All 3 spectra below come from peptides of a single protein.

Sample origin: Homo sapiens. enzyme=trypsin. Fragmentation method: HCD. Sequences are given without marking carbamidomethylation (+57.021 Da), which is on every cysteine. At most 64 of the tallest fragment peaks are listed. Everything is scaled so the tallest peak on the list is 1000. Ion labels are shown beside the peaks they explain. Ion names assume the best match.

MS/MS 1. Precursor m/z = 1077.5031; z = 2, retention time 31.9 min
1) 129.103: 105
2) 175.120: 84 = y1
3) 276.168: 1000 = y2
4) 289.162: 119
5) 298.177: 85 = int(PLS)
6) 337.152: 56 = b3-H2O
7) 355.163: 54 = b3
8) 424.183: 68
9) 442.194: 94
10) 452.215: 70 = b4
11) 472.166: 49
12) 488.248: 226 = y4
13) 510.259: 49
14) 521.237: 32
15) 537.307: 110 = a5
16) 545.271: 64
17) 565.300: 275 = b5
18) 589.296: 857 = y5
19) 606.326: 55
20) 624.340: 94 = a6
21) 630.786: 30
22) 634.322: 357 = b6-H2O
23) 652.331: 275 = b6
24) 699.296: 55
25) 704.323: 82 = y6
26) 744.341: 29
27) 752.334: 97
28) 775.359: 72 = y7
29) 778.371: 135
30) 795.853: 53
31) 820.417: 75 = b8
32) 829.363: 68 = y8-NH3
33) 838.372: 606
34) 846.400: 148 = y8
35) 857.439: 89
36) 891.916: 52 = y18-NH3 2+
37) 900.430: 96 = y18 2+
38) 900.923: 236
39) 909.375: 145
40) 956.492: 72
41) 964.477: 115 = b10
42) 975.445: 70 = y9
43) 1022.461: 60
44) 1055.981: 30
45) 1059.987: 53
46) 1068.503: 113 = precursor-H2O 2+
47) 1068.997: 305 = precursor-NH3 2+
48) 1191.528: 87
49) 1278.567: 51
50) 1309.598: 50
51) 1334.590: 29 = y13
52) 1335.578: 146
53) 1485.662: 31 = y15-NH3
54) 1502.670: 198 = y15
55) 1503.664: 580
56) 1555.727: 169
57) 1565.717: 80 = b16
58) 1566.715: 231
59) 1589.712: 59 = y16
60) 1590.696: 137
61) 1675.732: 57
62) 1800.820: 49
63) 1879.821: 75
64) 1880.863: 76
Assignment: (-17.03)-QDKPLSPAGSSQEAADTPDTR
Probability correct: 99%

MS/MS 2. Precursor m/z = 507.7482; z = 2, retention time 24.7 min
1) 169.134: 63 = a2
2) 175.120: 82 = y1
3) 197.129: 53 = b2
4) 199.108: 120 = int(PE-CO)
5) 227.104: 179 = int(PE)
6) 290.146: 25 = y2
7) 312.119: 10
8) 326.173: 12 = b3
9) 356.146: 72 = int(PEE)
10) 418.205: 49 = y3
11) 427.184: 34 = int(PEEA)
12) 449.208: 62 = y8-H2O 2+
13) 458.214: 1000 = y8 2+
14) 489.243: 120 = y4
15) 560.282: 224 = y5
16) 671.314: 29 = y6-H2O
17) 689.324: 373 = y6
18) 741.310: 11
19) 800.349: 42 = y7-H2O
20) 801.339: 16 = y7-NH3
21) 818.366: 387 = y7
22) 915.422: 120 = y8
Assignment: VPEEAAQDR
Probability correct: 99%

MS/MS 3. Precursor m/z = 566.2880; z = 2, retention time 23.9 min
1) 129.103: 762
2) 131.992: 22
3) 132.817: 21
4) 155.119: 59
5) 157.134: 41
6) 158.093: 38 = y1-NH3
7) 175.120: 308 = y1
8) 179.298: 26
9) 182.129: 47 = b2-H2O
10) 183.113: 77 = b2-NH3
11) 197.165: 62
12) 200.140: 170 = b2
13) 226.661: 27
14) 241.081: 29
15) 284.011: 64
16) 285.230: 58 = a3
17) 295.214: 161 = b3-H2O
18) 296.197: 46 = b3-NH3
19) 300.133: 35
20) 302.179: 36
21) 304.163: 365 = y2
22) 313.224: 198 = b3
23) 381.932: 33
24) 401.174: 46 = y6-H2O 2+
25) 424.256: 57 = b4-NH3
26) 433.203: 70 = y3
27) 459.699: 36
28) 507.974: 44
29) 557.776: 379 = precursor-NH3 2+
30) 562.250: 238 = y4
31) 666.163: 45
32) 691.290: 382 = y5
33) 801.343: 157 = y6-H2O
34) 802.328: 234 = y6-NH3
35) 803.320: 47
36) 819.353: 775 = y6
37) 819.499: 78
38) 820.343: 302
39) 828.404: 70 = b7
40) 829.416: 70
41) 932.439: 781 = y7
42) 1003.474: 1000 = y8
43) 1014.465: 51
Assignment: KAIQEEEER
Probability correct: 99%

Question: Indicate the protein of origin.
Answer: Probable splicing factor YJU2B (YJU2B, P13994).

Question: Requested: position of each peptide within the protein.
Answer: KAIQEEEER (195-203), VPEEAAQDR (321-329), QDKPLSPAGSSQEAADTPDTR (357-377).

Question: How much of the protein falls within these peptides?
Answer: 39 of its 396 residues (10%).